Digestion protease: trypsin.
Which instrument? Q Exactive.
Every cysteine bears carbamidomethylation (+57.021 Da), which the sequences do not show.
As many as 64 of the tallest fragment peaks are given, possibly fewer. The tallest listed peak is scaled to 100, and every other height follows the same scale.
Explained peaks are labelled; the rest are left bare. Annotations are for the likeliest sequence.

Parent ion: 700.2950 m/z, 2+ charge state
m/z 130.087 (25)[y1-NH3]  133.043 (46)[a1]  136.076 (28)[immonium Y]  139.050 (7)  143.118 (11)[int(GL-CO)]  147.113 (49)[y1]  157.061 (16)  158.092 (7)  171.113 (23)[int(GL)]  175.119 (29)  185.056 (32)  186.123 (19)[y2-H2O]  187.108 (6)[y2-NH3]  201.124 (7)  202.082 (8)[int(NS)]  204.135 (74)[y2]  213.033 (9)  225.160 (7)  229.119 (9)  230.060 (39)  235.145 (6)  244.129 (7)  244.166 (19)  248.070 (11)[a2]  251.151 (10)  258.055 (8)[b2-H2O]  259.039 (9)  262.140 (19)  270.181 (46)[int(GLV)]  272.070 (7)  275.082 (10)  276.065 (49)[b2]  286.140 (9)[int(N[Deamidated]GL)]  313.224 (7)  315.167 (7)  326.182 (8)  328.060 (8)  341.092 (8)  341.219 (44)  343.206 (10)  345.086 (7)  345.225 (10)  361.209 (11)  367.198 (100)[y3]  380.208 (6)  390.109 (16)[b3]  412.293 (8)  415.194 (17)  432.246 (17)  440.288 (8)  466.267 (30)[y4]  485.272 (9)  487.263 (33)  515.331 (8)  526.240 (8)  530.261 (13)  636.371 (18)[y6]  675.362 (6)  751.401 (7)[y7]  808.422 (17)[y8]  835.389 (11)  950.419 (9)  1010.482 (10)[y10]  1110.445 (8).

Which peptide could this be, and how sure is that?
CDNSDGN[Deamidated]GLVYGK (99%)

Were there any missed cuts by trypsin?
Missed cleavages: none.

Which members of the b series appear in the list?
b2 and b3.